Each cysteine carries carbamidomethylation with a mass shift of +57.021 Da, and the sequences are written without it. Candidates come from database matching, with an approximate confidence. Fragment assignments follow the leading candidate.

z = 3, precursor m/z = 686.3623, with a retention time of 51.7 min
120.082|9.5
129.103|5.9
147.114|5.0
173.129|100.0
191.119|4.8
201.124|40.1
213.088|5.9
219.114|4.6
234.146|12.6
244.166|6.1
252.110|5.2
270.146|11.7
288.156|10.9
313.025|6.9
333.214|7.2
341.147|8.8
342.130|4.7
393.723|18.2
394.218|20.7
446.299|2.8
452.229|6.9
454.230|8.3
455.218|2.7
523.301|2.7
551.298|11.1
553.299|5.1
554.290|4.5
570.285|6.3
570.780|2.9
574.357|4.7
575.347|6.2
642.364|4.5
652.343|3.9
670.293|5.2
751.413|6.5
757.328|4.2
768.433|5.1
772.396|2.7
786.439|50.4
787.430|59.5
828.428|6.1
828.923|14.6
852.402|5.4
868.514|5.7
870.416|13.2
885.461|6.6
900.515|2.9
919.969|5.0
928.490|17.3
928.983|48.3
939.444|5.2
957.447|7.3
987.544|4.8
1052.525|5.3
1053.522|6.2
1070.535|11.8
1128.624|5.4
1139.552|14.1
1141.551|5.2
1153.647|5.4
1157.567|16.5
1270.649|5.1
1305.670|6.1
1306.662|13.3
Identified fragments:
147.114: y1 +K
234.146: y2 +S
333.214: y3 +V
446.299: y4 +L
575.347: y5 +Q(+0.98)
787.430: y7 +PD
394.218: y7(2+)
900.515: y8 +L
987.544: y9 +S
1306.662: y12 +GFD
828.923: y16(2+)
885.461: y17(2+) +L
928.983: y18(2+) +S
201.124: b2 +SL
288.156: b3 +S
652.343: b7
751.413: b8 +V
1070.535: b11 +GFD
1157.567: b12 +S
1270.649: b13 +L
129.103: y1-18
919.969: y18-18(2+)
270.146: b3-18
1052.525: b11-18
1139.552: b12-18
570.285: b12-18(2+)
173.129: a2
213.088: int(PD)
252.110: int(GGH)
342.130: int(PDQ(+0.98))
455.218: int(LPDQ(+0.98))
120.082: immonium F
1053.522: b11-18+i
Possible identities:
- SLSLGGHVGFDSLPDQ(+0.98)LVSK: near certain
PTMs: deamidation on Q16; Calculated monoisotopic mass: 2056.0477 Da; Error: +8.4 ppm; Share of listed intensity explained: 66%; Protein: Septin-8 (SEPTIN8, Q92599); Organism: Homo sapiens; Order taken from the database: S1-L2, G5-H7, G9-D11, P14-D15

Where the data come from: This one is from Homo sapiens. Protein cleavage by trypsin. Fragmented using HCD.